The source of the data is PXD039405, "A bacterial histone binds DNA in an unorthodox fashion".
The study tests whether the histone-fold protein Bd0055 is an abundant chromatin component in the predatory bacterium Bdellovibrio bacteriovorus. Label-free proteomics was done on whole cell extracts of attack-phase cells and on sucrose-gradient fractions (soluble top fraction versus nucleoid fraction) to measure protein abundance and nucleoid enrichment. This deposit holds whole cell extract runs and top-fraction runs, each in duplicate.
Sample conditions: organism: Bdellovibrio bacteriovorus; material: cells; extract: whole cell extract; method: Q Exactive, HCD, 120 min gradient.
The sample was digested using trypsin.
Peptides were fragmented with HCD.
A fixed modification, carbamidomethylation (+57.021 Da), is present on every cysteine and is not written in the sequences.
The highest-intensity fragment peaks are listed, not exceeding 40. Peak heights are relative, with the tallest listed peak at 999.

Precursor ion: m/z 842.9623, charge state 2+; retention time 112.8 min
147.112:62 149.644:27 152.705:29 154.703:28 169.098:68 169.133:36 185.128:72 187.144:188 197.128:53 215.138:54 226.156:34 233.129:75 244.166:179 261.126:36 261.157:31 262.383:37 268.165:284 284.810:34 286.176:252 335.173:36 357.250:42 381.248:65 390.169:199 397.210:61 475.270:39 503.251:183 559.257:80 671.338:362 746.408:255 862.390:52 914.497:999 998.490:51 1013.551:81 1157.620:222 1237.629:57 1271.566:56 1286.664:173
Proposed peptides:
1. LATIEGSVPAPYELPK - 0.99
Error: +1.0 ppm
Explained intensity: 78%
Backbone bonds with an ion: 9 of 15
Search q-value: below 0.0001
Organism: Bdellovibrio bacteriovorus
Measured neutral mass: 1683.910 Da
Order taken from the database: L1-A2, G6-V8, P9-A10, P11-E13
Fragment matches: {"y1": 147.112, "y2": 244.166, "y3": 357.250, "y6": 746.408, "y8": 914.497, "y11": 1157.620, "y12": 1286.664, "b2": 185.128, "b3": 286.176, "y2-H2O": 226.156, "b3-H2O": 268.165, "b4-H2O": 381.248, "internal PA": 169.098, "internal VP-CO": 169.133, "internal TI-CO": 187.144, "internal VP": 197.128, "internal TI": 215.138, "internal PYEL": 503.251, "internal PAPYEL": 671.338}